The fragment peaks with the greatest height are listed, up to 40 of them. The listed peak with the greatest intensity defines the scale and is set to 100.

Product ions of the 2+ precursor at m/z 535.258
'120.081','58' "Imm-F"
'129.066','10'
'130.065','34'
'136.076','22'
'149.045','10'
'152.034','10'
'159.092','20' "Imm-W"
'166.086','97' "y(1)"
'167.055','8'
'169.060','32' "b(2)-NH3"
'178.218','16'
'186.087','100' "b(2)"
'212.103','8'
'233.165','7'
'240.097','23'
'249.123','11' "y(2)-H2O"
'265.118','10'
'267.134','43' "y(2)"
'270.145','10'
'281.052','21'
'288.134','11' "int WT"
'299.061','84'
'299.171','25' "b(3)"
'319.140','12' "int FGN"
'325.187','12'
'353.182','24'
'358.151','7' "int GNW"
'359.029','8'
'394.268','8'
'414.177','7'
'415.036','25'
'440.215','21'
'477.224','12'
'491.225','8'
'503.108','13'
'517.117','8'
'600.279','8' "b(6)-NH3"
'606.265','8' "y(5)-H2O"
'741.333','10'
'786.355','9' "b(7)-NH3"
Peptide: GQIFGNWTF (near certain)
Elemental formula: C52H68N12O13
Calculated monoisotopic mass: 1068.5029 Da
Matched intensity: 51%
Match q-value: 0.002
Source protein: Phospholipid-transporting ATPase IH (ATP11A, P98196)
Protein positions: 996-1004
Organism: Homo sapiens

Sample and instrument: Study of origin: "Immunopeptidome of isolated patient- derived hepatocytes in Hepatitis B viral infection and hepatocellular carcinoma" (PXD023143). Sample: Homo sapiens. The sample: extract: HLA-I bound peptides (immunoprecipitation). Proteolytic digestion was not part of the sample preparation. Acquisition: HCD on Orbitrap Fusion Lumos.